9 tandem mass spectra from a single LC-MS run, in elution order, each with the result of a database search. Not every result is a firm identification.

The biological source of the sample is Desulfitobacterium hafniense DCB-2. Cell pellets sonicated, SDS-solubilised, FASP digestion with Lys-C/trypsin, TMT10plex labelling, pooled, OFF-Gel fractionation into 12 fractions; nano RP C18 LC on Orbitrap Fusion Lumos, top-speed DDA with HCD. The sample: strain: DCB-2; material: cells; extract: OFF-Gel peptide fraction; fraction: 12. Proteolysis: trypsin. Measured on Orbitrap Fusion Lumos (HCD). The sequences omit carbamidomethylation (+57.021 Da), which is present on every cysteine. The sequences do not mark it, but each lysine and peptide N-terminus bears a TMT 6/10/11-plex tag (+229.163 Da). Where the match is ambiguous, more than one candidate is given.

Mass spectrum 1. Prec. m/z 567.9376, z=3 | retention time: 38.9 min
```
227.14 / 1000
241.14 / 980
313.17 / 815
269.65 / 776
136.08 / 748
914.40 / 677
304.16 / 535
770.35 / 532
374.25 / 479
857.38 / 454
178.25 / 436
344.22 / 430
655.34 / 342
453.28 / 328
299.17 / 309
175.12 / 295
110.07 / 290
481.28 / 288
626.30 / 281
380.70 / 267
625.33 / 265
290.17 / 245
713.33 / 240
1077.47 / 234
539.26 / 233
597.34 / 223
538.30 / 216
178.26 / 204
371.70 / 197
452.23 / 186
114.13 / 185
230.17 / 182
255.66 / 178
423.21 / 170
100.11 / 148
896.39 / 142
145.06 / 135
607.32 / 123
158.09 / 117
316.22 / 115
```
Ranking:
  GGHGSYGSGSSSGGYR, probability 99%
Annotated peaks:
  241.14 b3(2+)
  313.17 b5(2+)
  269.65 b4(2+)
  136.08 imm. Y
  914.40 y10
  304.16 b5-H2O(2+)
  770.35 y8
  857.38 y9
  344.22 b2
  453.28 a3
  175.12 y1
  110.07 imm. H
  481.28 b3
  626.30 y6
  625.33 b5
  713.33 y7
  1077.47 y11
  539.26 y5
  597.34 a5
  538.30 b4
  452.23 y4
  230.17 cleaved tag
  423.21 b7(2+)
  896.39 y10-H2O
  145.06 int GS
  607.32 b5-H2O
  158.09 y1-NH3
  316.22 a2

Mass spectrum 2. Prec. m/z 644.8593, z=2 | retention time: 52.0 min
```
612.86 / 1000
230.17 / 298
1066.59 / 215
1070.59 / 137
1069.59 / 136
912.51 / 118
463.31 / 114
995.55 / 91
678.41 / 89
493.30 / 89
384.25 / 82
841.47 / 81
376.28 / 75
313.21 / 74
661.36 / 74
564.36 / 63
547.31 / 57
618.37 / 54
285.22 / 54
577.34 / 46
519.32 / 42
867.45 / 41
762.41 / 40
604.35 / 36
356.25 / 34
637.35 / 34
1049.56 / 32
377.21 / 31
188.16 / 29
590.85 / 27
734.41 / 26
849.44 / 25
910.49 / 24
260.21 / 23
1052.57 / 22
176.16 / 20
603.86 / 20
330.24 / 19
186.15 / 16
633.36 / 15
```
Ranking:
  M[Oxidation]AYNTSK, probability 99%
Annotated peaks:
  612.86 parent-CH4SO(2+)
  230.17 cleaved tag
  912.51 y6
  463.31 y2
  678.41 y4
  384.25 b2-CH4SO
  841.47 y5
  376.28 y1
  661.36 b4-CH4SO
  564.36 y3
  547.31 b3-CH4SO
  762.41 b5-CH4SO
  377.21 b1
  849.44 b6-CH4SO

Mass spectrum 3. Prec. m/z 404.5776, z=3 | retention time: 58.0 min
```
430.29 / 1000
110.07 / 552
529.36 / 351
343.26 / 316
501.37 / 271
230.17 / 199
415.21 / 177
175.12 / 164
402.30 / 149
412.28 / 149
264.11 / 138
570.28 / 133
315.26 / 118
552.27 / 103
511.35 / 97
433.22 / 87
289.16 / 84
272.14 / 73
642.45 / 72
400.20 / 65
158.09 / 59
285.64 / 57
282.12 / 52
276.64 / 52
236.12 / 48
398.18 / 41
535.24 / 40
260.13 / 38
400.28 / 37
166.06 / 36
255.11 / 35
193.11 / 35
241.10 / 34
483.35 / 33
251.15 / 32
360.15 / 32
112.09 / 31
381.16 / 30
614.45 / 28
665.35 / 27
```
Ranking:
  LSVIH[Oxidation]QNR, probability 65%
  another sequence or form, probability 35%
Annotated peaks:
  430.29 b2
  110.07 imm. H
  529.36 b3
  343.26 b1
  501.37 a3
  230.17 cleaved tag
  175.12 y1
  402.30 a2
  412.28 b2-H2O
  570.28 y4
  315.26 a1
  552.27 y4-H2O
  511.35 b3-H2O
  289.16 y2
  272.14 y2-NH3
  642.45 b4
  400.20 y3-NH3
  158.09 y1-NH3
  285.64 y4(2+)
  282.12 int H[Oxidation]Q
  112.09 imm. R-NH3
  614.45 a4

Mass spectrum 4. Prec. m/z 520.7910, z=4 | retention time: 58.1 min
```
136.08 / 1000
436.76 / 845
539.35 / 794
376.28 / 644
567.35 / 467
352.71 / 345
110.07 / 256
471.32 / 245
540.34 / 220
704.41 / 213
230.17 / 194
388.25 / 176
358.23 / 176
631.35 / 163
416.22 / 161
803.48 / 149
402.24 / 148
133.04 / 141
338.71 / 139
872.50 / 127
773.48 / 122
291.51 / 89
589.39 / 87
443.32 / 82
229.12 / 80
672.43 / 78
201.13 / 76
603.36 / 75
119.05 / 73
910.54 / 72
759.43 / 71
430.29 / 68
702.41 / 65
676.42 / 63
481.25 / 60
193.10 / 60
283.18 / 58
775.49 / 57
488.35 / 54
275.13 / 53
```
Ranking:
  AGLCAPAVHHTM[Oxidation]GGVK, probability 60%
  AGLCAP[Oxidation]AVHHTMGGVK, probability 5%
  another sequence or form, probability 35%
Annotated peaks for the first candidate:
  376.28 y1
  110.07 imm. H
  471.32 b3
  230.17 cleaved tag
  358.23 b2
  631.35 b4
  133.04 imm. C(cam)
  773.48 y6-CH4SO
  589.39 y4
  443.32 a3
  672.43 y5-CH4SO
  603.36 a4
  910.54 y7-CH4SO

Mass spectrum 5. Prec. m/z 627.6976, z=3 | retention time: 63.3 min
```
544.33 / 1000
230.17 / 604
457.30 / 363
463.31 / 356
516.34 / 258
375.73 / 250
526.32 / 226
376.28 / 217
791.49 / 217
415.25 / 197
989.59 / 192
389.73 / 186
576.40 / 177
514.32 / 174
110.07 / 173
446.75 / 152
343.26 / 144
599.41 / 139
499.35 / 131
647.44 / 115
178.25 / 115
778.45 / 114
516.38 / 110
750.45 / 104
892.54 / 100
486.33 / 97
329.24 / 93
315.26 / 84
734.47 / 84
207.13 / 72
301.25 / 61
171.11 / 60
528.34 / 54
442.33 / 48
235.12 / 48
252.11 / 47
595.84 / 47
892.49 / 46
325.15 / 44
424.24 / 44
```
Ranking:
  INSPHNPTGSALSK, probability 99%
Annotated peaks:
  544.33 b3
  230.17 cleaved tag
  457.30 b2
  463.31 y2
  516.34 a3
  526.32 b3-H2O
  376.28 y1
  791.49 y6
  989.59 y8
  389.73 b5(2+)
  576.40 y3
  110.07 imm. H
  446.75 b6(2+)
  343.26 b1
  647.44 y4
  778.45 b5
  750.45 a5
  892.54 y7
  315.26 a1
  734.47 y5
  207.13 int PH-CO
  235.12 int PH
  252.11 int HN
  892.49 b6

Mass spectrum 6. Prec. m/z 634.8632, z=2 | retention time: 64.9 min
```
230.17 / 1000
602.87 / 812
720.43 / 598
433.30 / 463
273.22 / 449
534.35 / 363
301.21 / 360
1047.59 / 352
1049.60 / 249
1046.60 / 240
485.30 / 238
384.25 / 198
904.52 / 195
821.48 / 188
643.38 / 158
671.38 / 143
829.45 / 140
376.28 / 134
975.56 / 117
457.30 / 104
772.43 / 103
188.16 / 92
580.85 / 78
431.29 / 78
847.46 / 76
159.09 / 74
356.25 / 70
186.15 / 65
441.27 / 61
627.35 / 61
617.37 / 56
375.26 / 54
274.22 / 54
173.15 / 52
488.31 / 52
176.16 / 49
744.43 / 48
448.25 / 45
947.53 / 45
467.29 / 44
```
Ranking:
  AM[Oxidation]TWTGK, probability 99%
Annotated peaks:
  230.17 cleaved tag
  602.87 parent-CH4SO(2+)
  720.43 y4
  433.30 y2
  273.22 a1
  534.35 y3
  301.21 b1
  485.30 b3-CH4SO
  384.25 b2-CH4SO
  904.52 y6-CH4SO
  821.48 y5
  671.38 b4-CH4SO
  829.45 b6-CH4SO
  376.28 y1
  772.43 b5-CH4SO
  159.09 imm. W
  448.25 b2

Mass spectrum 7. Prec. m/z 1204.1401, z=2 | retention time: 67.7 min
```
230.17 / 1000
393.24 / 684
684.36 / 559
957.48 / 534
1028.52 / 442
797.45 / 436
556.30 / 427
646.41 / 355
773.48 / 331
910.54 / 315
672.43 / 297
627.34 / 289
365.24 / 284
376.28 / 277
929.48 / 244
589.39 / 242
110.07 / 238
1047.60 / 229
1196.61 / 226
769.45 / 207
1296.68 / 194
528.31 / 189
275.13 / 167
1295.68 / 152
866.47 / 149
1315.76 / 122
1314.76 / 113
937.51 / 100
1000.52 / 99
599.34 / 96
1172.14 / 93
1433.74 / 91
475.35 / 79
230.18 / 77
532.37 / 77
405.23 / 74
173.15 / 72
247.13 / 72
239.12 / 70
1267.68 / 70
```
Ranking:
  YYAGLCAPAVHHTM[Oxidation]GGVK as its M+1 isotope, probability 85%
  YYAGLCAPAVH[Oxidation]HTMGGVK as its M+1 isotope, probability 5%
  YYAGLCAPAVHH[Oxidation]TMGGVK as its M+1 isotope, probability 5%
Annotated peaks for the first candidate:
  230.17 cleaved tag
  393.24 b1
  684.36 b4
  957.48 b6
  1028.52 b7
  797.45 b5
  556.30 b2
  773.48 y6-CH4SO
  910.54 y7-CH4SO
  672.43 y5-CH4SO
  627.34 b3
  365.24 a1
  376.28 y1
  929.48 a6
  589.39 y4
  110.07 imm. H
  1047.60 y8-CH4SO
  1196.61 b9
  769.45 a5
  1296.68 b10+i
  528.31 a2
  275.13 int HH
  1295.68 b10
  1315.76 y11-CH4SO+i
  1314.76 y11-CH4SO
  1000.52 a7
  599.34 a3
  475.35 y2
  532.37 y3
  405.23 int PAVH
  247.13 int HH-CO
  239.12 int HT
  1267.68 a10

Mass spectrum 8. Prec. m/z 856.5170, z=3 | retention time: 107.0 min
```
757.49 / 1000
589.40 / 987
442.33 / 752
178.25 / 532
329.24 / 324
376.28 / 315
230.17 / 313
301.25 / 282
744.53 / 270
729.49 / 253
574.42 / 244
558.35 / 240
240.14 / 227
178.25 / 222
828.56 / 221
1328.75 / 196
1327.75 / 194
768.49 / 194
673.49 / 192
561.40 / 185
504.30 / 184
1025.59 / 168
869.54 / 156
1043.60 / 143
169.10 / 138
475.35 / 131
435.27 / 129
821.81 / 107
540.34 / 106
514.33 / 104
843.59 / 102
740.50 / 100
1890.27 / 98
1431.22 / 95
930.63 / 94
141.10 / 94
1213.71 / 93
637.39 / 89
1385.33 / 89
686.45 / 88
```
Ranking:
  AVGTPLTSSVANPAAASVAVVVK, probability 98%
Annotated peaks:
  376.28 y1
  230.17 cleaved tag
  744.53 y5
  574.42 y3
  558.35 b4
  240.14 int PAA
  1328.75 b12+i
  1327.75 b12
  768.49 b6
  673.49 y4
  1025.59 b9-H2O
  869.54 b7
  1043.60 b9
  475.35 y2
  540.34 b4-H2O
  843.59 y6
  740.50 a6
  930.63 y7
  1213.71 b11
  637.39 b5-H2O

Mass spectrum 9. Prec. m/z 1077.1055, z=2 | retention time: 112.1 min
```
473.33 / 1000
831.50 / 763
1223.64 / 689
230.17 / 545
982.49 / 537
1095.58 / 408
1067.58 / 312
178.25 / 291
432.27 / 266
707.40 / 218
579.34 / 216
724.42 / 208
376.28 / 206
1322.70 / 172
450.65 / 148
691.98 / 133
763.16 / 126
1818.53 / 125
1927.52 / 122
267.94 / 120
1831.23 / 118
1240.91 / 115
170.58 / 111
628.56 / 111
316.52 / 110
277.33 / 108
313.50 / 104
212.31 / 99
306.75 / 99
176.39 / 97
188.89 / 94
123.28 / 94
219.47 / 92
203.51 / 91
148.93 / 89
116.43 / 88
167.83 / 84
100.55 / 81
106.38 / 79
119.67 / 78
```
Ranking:
  TTFQW[Dioxidation]GIQVPFNPK, probability 85%
  another sequence or form, probability 15%
Annotated peaks:
  473.33 y2
  831.50 y5
  1223.64 b8
  230.17 cleaved tag
  982.49 b6
  1095.58 b7
  1067.58 a7
  432.27 b2
  707.40 b4
  579.34 b3
  376.28 y1
  1322.70 b9